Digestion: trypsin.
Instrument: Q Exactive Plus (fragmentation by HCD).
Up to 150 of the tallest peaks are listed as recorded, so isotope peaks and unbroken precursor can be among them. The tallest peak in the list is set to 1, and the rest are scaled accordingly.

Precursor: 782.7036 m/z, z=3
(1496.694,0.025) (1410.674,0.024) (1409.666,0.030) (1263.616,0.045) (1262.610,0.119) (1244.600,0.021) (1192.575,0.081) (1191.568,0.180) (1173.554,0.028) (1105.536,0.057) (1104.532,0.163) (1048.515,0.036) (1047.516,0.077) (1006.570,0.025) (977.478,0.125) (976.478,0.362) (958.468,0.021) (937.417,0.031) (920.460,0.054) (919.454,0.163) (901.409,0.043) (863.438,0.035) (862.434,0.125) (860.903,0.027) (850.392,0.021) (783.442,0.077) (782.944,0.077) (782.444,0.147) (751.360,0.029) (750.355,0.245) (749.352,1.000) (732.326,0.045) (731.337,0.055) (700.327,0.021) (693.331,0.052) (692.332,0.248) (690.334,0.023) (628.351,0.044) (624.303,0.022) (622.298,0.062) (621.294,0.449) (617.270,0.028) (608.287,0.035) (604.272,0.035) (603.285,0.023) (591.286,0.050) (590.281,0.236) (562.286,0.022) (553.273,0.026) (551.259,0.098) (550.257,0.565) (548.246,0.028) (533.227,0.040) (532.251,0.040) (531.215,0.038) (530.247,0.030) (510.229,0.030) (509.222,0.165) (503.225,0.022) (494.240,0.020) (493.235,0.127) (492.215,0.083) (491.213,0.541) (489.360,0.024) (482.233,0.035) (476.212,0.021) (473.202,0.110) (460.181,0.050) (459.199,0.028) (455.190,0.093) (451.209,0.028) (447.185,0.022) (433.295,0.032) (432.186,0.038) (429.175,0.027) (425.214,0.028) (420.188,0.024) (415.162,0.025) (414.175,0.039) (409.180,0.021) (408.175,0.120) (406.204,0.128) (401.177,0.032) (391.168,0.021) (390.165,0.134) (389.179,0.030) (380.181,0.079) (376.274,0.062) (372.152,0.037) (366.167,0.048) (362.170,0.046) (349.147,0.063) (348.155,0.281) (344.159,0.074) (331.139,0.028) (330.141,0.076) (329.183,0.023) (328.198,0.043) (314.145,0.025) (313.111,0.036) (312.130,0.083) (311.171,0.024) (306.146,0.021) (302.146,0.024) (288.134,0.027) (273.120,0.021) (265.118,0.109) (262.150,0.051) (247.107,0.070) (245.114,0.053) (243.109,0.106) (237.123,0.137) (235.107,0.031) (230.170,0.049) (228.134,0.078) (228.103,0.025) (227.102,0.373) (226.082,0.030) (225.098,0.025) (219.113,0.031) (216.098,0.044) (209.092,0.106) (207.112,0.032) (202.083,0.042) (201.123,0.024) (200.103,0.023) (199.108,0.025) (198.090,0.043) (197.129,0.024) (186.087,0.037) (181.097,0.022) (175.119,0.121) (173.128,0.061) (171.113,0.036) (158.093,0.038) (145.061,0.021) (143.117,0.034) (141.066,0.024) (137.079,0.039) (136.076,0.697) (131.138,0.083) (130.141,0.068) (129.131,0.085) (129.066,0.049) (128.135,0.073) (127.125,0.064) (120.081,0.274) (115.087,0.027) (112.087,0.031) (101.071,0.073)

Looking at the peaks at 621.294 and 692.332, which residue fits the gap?
Subtraction gives 71.038, which matches the residue mass of alanine (A) (71.037).

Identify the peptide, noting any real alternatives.
[Acetyl]-TTYTVQNSFASGAGGLGAAGSGSSR
Est. probability: 99%

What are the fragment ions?
| m/z | ion |
|---|---|
| 101.071 | imm. Q |
| 112.087 | imm. R-17 |
| 120.081 | imm. F |
| 127.125 | reporter ion |
| 128.135 | reporter ion |
| 129.066 | internal GA |
| 129.131 | reporter ion |
| 130.141 | reporter ion |
| 131.138 | reporter ion |
| 136.076 | imm. Y |
| 137.079 | imm. Y iso1 |
| 143.117 | internal GL-28 |
| 145.061 | internal SG |
| 158.093 | y1-17 |
| 171.113 | internal GL |
| 173.128 | internal TV-28 |
| 175.119 | y1 |
| 186.087 | internal GAG |
| 200.103 | internal GAA |
| 201.123 | internal TV |
| 202.083 | internal NS |
| 207.112 | internal SF-28 |
| 216.098 | internal ASG |
| 219.113 | internal FA |
| 227.102 | b2-18 |
| 228.103 | b2-18 iso1 |
| 228.134 | internal VQ |
| 235.107 | internal SF |
| 237.123 | internal TY-28 |
| 243.109 | internal QN |
| 245.114 | b2 |
| 247.107 | internal TY-18 |
| 262.150 | y2 |
| 265.118 | internal TY |
| 273.120 | internal SGAG |
| 288.134 | internal SFA-18 |
| 302.146 | y7-18^2 |
| 306.146 | internal SFA |
| 311.171 | internal TVQ-18 |
| 312.130 | internal QNS-18 |
| 329.183 | internal TVQ |
| 330.141 | internal QNS |
| 331.139 | internal NSF-18 |
| 348.155 | internal TYT-18 |
| 349.147 | internal NSF |
| 366.167 | internal TYT |
| 380.181 | a3 |
| 389.179 | y4-17 |
| 390.165 | b3-18 |
| 391.168 | b3-18 iso1 |
| 406.204 | y4 |
| 408.175 | b3 |
| 409.180 | b3 iso1 |
| 420.188 | internal NSFA |
| 476.212 | y5-17 |
| 491.213 | b4-18 |
| 492.215 | b4-18 iso1 |
| 493.235 | y5 |
| 494.240 | y5 iso1 |
| 509.222 | b4 |
| 510.229 | b4 iso1 |
| 532.251 | y6-18 |
| 533.227 | y6-17 |
| 550.257 | y6 |
| 551.259 | y6 iso1 |
| 590.281 | b5-18 |
| 591.286 | b5-18 iso1 |
| 603.285 | y7-18 |
| 604.272 | y7-17 |
| 608.287 | b5 |
| 621.294 | y7 |
| 622.298 | y7 iso1 |
| 692.332 | y8 |
| 693.331 | y8 iso1 |
| 731.337 | y9-18 |
| 732.326 | y9-17 |
| 749.352 | y9 |
| 750.355 | y9 iso1 |
| 751.360 | y9 iso2 |
| 850.392 | b7 |
| 860.903 | y20-18^2 |
| 862.434 | y10 |
| 863.438 | y10 iso1 |
| 919.454 | y11 |
| 920.460 | y11 iso1 |
| 937.417 | b8 |
| 958.468 | y12-18 |
| 976.478 | y12 |
| 977.478 | y12 iso1 |
| 1047.516 | y13 |
| 1048.515 | y13 iso1 |
| 1104.532 | y14 |
| 1105.536 | y14 iso1 |
| 1173.554 | y15-18 |
| 1191.568 | y15 |
| 1192.575 | y15 iso1 |
| 1244.600 | y16-18 |
| 1262.610 | y16 |
| 1263.616 | y16 iso1 |
| 1409.666 | y17 |
| 1410.674 | y17 iso1 |
| 1496.694 | y18 |

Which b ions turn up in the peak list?
b2, b3, b4, b5, b7 and b8.

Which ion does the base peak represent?
What appears at m/z 749.352 is y9, namely the last 9 residues (GAAGSGSSR), charge 1+.

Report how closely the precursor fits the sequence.
The m/z should be 782.7034 in theory, so the error is +0.3 ppm.